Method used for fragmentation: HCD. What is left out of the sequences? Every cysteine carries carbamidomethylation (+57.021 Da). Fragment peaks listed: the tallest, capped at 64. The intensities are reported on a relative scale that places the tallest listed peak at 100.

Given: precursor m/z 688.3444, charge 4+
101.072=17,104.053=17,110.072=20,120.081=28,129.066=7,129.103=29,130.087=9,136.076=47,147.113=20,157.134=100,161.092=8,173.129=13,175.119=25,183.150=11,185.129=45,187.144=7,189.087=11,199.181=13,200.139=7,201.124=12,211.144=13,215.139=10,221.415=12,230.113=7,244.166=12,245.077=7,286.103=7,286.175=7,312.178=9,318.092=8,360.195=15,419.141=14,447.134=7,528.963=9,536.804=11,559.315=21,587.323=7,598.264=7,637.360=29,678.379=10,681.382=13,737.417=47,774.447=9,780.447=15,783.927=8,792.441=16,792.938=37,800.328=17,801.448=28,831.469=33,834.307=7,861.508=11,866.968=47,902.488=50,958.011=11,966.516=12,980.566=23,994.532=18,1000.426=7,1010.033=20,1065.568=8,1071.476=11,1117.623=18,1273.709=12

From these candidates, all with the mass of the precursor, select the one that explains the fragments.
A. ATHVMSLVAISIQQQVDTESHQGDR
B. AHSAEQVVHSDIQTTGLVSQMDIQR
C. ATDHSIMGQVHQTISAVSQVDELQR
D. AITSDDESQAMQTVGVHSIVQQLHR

Select D (AITSDDESQAMQTVGVHSIVQQLHR).

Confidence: high
Matched peaks:
101.07,imm Q
104.05,imm M
110.07,imm H
157.13,a2
161.09,int(TS-CO)
173.13,int(TV-CO)
175.12,y1
185.13,b2
187.14,int(IT-CO)
189.09,int(TS)
201.12,int(TV)
215.14,int(IT)
230.11,int(QT)
245.08,int(DE)
286.18,b3
312.18,y2
318.09,int(SDD)
419.14,int(TSDD)
447.13,int(SDDE)
559.32,y9²⁺
637.36,y11²⁺
678.38,y12-NH3²⁺
681.38,y5
737.42,y13²⁺
780.45,y6
792.44,y14-H2O²⁺
792.94,y14-NH3²⁺
801.45,y14²⁺
866.97,y15²⁺
902.49,y16²⁺
958.01,y17-NH3²⁺
966.52,y17²⁺
980.57,y8
1000.43,b10-H2O
1010.03,y18²⁺
1117.62,y9
1273.71,y11